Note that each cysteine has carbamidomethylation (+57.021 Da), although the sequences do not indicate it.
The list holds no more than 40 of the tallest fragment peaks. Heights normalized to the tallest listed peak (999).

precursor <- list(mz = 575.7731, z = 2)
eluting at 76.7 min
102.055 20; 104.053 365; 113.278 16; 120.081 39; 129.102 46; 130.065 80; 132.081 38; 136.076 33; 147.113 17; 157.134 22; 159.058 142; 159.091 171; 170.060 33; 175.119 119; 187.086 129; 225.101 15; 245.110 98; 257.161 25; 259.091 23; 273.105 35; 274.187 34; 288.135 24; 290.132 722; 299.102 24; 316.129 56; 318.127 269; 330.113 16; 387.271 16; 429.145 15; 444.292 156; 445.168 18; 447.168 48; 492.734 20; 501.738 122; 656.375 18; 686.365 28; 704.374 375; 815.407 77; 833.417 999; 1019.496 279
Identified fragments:
- 175.119: y(1) +R
- 274.187: y(2) +V
- 387.271: y(3) +L
- 444.292: y(4) +G
- 704.374: y(6) +EM
- 833.417: y(7) +E
- 1019.496: y(8) +W
- 318.127: b(2) +MW
- 447.168: b(3) +E
- 257.161: y(2)-NH3
- 686.365: y(6)-H2O
- 815.407: y(7)-H2O
- 501.738: y(8)-NH3++
- 290.132: a(2)
- 259.091: EE internal
- 288.135: WE-CO internal
- 316.129: WE internal
- 445.168: WEE internal
- 102.055: imm. E
- 104.053: imm. M
- 159.091: imm. W
Call: MWEEMGLVR (near certain)
Molecular formula: C50H79N13O14S2; Precursor mass error: +0.5 ppm; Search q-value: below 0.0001; Order not fixed by the main ion series: E4-M5

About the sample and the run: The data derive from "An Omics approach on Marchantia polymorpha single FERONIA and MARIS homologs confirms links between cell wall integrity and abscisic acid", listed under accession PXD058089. The material is from Marchantia polymorpha. Enzyme: trypsin. Run on Q Exactive Plus, fragmented with HCD.